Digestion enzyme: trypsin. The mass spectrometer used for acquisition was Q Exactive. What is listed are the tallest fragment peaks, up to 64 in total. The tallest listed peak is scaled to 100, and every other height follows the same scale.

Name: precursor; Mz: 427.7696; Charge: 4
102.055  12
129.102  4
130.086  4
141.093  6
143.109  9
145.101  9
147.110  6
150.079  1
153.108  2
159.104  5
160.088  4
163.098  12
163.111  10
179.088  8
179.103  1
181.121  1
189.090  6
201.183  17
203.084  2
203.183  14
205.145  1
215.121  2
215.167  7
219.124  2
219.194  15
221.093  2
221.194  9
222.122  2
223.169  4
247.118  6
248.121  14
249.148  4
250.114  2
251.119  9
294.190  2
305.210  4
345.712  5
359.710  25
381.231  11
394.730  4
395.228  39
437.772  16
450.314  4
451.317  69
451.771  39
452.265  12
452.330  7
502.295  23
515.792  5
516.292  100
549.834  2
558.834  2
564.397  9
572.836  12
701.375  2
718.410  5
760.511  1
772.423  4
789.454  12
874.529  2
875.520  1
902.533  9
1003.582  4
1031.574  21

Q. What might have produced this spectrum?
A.
#1 [+304.2054]-RQEALELIK[+304.2054] (confident)

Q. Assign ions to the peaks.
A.
- 102.055: imm(E)
- 305.210: cleaved tag
- 359.710: b3++
- 395.228: b4++
- 451.317: y1
- 451.771: b5++
- 516.292: b6++
- 564.397: y2
- 572.836: b7++
- 718.410: b3
- 772.423: b4-NH3
- 789.454: b4
- 902.533: b5
- 1003.582: a6
- 1031.574: b6

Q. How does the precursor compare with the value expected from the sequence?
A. Taking 427.7699 as the calculated m/z, the error equals -0.7 ppm.